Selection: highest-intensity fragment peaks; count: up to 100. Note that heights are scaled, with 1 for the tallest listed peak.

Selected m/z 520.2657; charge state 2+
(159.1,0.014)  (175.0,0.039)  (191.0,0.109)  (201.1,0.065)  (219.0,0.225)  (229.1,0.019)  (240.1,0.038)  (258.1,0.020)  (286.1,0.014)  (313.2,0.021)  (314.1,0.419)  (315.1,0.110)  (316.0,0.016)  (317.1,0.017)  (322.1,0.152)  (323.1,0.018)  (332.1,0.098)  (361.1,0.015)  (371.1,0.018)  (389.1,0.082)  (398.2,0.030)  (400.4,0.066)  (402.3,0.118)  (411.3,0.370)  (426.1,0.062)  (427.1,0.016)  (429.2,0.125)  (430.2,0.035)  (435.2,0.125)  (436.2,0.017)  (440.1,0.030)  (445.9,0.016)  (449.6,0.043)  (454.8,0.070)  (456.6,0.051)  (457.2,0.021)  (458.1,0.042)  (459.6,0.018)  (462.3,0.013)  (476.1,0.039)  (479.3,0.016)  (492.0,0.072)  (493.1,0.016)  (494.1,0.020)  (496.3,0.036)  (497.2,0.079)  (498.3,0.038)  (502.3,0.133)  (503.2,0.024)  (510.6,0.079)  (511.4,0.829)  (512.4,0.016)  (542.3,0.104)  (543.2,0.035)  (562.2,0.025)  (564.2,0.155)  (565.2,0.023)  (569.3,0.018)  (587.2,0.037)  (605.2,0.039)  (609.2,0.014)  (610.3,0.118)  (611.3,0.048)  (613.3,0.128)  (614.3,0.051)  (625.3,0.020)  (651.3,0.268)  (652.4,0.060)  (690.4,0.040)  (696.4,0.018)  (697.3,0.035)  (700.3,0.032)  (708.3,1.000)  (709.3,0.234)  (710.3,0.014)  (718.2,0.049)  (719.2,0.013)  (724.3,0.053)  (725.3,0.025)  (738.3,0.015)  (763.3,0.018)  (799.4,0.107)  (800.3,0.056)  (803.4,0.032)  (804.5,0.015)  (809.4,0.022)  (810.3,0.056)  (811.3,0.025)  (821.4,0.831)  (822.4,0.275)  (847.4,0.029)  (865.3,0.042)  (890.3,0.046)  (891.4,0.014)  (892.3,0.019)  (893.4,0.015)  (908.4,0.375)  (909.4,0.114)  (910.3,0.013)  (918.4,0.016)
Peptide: MSLGSELFR
Reliability: firm, 99%
PTMs: none
Formula: C45H74N12O14S
Calculated mass: 1038.5168 Da
Precursor mass error: +0.0 ppm
Matched intensity: 71%
Cleavages seen: 8 of 8
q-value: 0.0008
Stretches of unproven order: none
Labelled peaks: 175.0 y1; 322.1 y2; 435.2 y3; 564.2 y4; 651.3 y5; 708.3 y6; 821.4 y7; 411.3 y7(2+); 908.4 y8; 219.0 b2; 332.1 b3; 389.1 b4; 476.1 b5; 605.2 b6; 718.2 b7; 865.3 b8; 803.4 y7-H2O; 402.3 y7-H2O(2+); 890.3 y8-H2O; 201.1 b2-H2O; 314.1 b3-H2O; 458.1 b5-H2O; 587.2 b6-H2O; 700.3 b7-H2O; 847.4 b8-H2O; 191.0 a2; 511.4 precursor-H2O(2+); 436.2 y3 M+1; 565.2 y4 M+1; 652.4 y5 M+1; 709.3 y6 M+1; 719.2 b7 M+1; 822.4 y7 M+1; 909.4 y8 M+1

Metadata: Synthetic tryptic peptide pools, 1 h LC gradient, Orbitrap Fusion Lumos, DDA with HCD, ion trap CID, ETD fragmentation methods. Fragment ions were generated by CID. Fragment tolerance: 0.5 m/z. No biological sample was used; the peptides were synthesised.